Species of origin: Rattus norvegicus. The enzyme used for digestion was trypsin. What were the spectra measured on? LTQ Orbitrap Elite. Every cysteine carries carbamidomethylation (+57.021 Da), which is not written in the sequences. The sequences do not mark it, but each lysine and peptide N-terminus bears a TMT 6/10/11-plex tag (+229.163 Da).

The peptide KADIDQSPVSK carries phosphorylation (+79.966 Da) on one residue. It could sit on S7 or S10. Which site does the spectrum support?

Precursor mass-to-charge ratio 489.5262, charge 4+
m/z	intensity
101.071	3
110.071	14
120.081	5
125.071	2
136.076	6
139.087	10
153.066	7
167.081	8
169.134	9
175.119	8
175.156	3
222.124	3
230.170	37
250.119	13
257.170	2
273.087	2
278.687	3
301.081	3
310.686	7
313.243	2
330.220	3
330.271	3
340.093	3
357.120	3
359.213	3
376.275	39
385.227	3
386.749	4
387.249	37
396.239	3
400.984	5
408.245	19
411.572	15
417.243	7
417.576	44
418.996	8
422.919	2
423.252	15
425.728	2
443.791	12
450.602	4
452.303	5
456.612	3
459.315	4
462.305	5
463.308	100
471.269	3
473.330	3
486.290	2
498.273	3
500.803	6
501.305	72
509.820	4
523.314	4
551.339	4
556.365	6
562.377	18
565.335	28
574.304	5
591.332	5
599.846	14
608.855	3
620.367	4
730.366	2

The modification is located at S7, i.e. KADIDQS[Phospho]PVSK. Evidence: y4++ at 330.220, y2 at 463.308 and y3 at 562.377. Fits S7. Does not fit S10.

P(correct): 99%
Fragment ions:
y1	376.275
y2	463.308
y3	562.377
y4++	330.220
b3++	387.249
b4++	443.791
b5++	501.305
b6++	565.335
b7-H3PO4++	599.846
immonium Q	101.071
whole tag	230.170